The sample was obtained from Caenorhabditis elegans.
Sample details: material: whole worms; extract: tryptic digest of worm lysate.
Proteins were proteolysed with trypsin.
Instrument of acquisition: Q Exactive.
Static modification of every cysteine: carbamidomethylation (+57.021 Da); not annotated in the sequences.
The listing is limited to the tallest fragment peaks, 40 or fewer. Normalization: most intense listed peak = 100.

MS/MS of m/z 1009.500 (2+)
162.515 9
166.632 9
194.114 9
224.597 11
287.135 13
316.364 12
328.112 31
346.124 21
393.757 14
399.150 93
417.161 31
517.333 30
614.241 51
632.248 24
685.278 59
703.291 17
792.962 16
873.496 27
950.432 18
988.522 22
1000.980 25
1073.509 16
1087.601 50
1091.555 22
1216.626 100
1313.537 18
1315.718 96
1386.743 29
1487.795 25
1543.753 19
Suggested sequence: (+42.01)-SDTANTAVEVDEQVIEKK
ID confidence: secure, 99%
Mods: acetylation on the N-terminus
Monoisotopic mass: 2016.9851 Da
Bond coverage: 10 of 17
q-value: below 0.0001
Protein match: CSD domain-containing protein (cey-3, P91398)
Neutral mass: 2016.985 Da
Order not shown by the fragments: S1-T3, E12-V14, I15-K18
What each peak is:
- 287.135: internal-TAN
- 328.112: b3-18
- 346.124: b3
- 399.150: b4-18
- 417.161: b4
- 517.333: y4
- 614.241: b6-18
- 632.248: b6
- 685.278: b7-18
- 703.291: b7
- 873.496: y7
- 988.522: y8
- 1000.980: precursor-17(2+)
- 1087.601: y9
- 1216.626: y10
- 1315.718: y11
- 1386.743: y12
- 1487.795: y13